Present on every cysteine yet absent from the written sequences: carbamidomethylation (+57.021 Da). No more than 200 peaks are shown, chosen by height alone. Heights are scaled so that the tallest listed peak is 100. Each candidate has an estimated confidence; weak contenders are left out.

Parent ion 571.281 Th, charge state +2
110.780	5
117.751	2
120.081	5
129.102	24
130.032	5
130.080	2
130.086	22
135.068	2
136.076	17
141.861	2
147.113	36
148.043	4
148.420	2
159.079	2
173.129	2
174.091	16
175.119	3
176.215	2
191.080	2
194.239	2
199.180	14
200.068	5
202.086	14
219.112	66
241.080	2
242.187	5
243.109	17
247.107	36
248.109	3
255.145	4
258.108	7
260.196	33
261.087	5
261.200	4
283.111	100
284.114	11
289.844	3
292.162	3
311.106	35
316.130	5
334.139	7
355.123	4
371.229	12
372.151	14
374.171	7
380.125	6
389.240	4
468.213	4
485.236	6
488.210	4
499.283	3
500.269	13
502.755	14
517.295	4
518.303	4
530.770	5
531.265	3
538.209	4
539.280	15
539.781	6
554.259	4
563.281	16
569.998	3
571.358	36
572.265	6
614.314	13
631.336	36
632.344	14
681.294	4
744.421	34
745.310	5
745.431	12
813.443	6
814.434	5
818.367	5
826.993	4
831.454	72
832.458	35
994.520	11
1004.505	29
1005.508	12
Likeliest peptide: M(ox)YSLNQEIK [confident]
PTMs: oxidation on M1 | Monoisotopic mass: 1140.5485 Da | Matched intensity: 66% | Bonds covered: 8 of 8 | Protein's organism: Homo sapiens | Precursor neutral mass: 1140.547 Da | Order not fixed by the main ion series: none
Labelled peaks: y(1)-H2O = 129.102 | y(1)-NH3 = 130.086 | Imm-Y = 136.076 | y(1) = 147.113 | y(2)-H2O = 242.187 | NQ internal = 243.109 | b(2)-CH4SO = 247.107 | b(2)-CH4SO 13C = 248.109 | QE internal = 258.108 | y(2) = 260.196 | y(2) 13C = 261.200 | a(2) = 283.111 | a(2) 13C = 284.114 | b(2) = 311.106 | b(3)-CH4SO = 334.139 | y(3)-H2O = 371.229 | NQE internal = 372.151 | b(3)-H2O = 380.125 | y(3) = 389.240 | LNQE internal = 485.236 | y(4)-H2O = 499.283 | y(4)-NH3 = 500.269 | y(4) = 517.295 | precursor-CH4SO^2+ = 539.280 | precursor-CH4SO^2+ 13C = 539.781 | y(5)-NH3 = 614.314 | y(5) = 631.336 | y(5) 13C = 632.344 | y(6) = 744.421 | y(6) 13C = 745.431 | y(7)-H2O = 813.443 | y(7)-NH3 = 814.434 | b(7)-CH4SO = 818.367 | y(7) = 831.454 | y(7) 13C = 832.458 | y(8) = 994.520

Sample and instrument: Sample: Homo sapiens. For digestion, trypsin was used. Ions fragmented via HCD.